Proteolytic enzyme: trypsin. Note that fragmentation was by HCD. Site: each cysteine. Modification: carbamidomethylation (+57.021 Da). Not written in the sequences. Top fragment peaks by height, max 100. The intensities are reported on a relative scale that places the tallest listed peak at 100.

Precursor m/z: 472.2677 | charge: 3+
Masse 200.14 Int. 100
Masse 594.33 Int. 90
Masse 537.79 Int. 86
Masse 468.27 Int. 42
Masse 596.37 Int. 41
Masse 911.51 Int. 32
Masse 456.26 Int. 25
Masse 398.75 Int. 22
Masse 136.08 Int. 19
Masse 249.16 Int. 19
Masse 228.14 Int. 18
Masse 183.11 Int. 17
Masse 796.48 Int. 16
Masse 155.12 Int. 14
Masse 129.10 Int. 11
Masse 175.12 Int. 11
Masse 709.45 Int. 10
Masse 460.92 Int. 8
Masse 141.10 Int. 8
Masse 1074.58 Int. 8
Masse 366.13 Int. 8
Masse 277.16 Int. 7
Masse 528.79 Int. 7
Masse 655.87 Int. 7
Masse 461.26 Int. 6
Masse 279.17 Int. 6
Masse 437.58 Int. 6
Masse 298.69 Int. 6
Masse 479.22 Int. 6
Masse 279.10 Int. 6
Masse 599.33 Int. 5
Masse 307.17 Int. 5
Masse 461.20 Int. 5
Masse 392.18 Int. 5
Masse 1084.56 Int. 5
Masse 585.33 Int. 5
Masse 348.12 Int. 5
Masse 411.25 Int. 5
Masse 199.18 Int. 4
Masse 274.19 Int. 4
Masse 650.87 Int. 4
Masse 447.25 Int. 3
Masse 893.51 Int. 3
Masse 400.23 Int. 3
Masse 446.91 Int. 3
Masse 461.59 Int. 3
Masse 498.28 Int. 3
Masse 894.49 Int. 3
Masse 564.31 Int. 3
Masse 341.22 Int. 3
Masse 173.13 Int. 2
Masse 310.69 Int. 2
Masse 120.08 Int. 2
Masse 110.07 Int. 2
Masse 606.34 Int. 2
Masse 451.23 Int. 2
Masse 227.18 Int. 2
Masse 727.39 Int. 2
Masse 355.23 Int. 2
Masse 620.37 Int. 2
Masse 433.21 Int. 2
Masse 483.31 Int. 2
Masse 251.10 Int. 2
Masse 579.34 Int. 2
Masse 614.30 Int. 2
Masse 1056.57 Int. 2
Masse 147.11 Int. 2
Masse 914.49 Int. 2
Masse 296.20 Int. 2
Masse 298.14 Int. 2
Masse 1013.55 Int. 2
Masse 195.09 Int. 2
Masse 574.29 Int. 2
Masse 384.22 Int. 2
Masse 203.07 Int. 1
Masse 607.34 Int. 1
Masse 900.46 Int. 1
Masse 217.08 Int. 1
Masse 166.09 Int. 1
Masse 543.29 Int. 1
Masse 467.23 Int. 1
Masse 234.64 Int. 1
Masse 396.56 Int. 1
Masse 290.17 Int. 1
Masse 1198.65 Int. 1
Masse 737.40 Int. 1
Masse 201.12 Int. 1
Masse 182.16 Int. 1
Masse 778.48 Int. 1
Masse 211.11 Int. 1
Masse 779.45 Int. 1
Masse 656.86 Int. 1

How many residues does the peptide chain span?
12 residues.

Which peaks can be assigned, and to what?
110.07 is imm. H; 136.08 is imm. Y; 173.13 is internal SI-CO; 175.12 is y1; 183.11 is internal SI-H2O; 195.09 is internal GH; 199.18 is internal II-CO; 200.14 is a2; 201.12 is internal SI; 203.07 is internal DS; 211.11 is b2-NH3; 227.18 is internal II; 228.14 is b2; 234.64 is y4(2+); 249.16 is internal IY-CO; 251.10 is internal YD-CO; 274.19 is y2; 277.16 is internal IY; 279.10 is internal YD; 290.17 is y5-NH3(2+); 298.69 is y5(2+); 341.22 is b3; 348.12 is internal YDS-H2O; 355.23 is y6(2+); 366.13 is internal YDS; 392.18 is internal IYD; 396.56 is y10(3+); 398.75 is y7(2+); 411.25 is y3; 447.25 is y8-H2O(2+); 456.26 is y8(2+); 468.27 is y4; 479.22 is internal IYDS; 528.79 is y9-H2O(2+); 537.79 is y9(2+); 579.34 is y5-NH3; 585.33 is y10-H2O(2+); 594.33 is y10(2+); 596.37 is y5; 650.87 is y11(2+); 709.45 is y6; 779.45 is y7-NH3; 796.48 is y7; 893.51 is y8-H2O; 894.49 is y8-NH3; 911.51 is y8; 1056.57 is y9-H2O; 1074.58 is y9

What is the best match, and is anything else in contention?
1. NIIYDSIKGHVR (prob. 99%)